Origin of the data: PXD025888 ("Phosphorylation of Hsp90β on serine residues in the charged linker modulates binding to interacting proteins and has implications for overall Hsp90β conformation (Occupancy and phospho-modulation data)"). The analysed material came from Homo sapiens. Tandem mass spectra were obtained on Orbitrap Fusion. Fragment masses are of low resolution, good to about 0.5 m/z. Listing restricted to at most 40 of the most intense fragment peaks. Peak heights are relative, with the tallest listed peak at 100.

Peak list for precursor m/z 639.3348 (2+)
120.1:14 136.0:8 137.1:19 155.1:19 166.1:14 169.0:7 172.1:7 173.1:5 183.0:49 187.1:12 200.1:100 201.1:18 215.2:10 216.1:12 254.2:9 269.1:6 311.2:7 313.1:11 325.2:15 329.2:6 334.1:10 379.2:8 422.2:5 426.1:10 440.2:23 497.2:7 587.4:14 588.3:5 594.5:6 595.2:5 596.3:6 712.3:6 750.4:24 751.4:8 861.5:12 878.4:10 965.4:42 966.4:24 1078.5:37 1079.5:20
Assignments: 120.1 immonium F | 136.0 immonium Y | 137.1 y(1)-H2O | 155.1 y(1) | 172.1 a(2) | 183.0 b(2)-NH3 | 200.1 b(2) | 254.2 y(2) | 313.1 b(3) | 325.2 y(3) | 422.2 y(4)-H2O | 440.2 y(4) | 587.4 y(5) | 588.3 y(5) 13C | 750.4 y(6) | 751.4 y(6) 13C | 861.5 y(7)-NH3 | 878.4 y(7) | 965.4 y(8) | 966.4 y(8) 13C | 1078.5 y(9) | 1079.5 y(9) 13C
Best hit: AQLSQYFDAVK(+8.01)
Assignment confidence: very strong, 99%
Elemental formula: C52[13C]6H88N12[15N]2O18 | Calculated monoisotopic mass: 1276.6543 Da | Precursor error: +0.6 ppm | Share of listed intensity explained: 75% | Bonds covered: 9 of 10 | Species: Homo sapiens | Precursor neutral mass: 1276.655 Da | Order taken from the database: A1-Q2